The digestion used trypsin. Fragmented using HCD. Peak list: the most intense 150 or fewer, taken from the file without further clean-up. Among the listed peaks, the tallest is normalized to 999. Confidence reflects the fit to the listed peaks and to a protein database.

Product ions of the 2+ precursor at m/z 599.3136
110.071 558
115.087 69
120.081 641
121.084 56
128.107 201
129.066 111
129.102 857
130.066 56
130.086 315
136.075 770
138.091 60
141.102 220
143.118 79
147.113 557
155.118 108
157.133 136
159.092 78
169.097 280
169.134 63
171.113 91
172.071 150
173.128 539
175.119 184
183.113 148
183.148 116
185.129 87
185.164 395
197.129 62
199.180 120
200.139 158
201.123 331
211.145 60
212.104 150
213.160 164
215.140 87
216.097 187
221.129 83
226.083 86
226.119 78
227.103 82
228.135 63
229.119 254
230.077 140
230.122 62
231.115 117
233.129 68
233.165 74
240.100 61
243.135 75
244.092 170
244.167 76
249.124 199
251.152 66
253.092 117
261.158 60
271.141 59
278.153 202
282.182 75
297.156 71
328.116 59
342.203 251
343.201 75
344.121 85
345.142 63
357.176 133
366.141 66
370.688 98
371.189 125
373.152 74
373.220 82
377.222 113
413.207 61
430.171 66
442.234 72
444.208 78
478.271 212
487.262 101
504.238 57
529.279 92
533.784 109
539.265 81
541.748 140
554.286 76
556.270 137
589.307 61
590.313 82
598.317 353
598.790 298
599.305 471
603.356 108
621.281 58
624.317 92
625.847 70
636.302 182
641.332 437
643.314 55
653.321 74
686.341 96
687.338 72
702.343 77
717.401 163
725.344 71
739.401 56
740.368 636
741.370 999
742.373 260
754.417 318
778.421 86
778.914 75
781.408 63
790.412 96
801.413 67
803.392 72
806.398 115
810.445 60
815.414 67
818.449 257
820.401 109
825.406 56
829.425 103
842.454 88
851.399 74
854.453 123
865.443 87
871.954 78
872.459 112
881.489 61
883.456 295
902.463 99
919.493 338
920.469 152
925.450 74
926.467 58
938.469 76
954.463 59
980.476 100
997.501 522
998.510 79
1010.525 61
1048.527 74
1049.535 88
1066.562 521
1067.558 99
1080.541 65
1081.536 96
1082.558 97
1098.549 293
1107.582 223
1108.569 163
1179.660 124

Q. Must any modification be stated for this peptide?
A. No modifications to list.

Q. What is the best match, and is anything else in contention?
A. VTNELYTVMK (99%)

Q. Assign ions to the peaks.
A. 147.113 = y1, 278.153 = y2, 377.222 = y3, 478.271 = y4, 641.332 = y5, 754.417 = y6, 883.456 = y7, 442.234 = y7²⁺, 997.501 = y8, 1098.549 = y9, 201.123 = b2, 444.208 = b4, 920.469 = b8, 129.102 = y1-H2O, 130.086 = y1-NH3, 865.443 = y7-H2O, 980.476 = y8-NH3, 1080.541 = y9-H2O, 183.113 = b2-H2O, 297.156 = b3-H2O, 702.343 = b6-H2O, 803.392 = b7-H2O, 902.463 = b8-H2O, 173.128 = a2, 590.313 = prec-H2O²⁺, 345.142 = int(TNE), 357.176 = int(NEL), 136.075 = immonium Y, 998.510 = y8 M+1

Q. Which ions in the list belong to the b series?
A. b2, b4 and b8.

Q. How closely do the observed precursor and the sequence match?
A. Error in ppm: +1.3 (calculated m/z 599.3128).

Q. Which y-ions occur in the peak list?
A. y1, y2, y3, y4, y5, y6, y7, y8 and y9.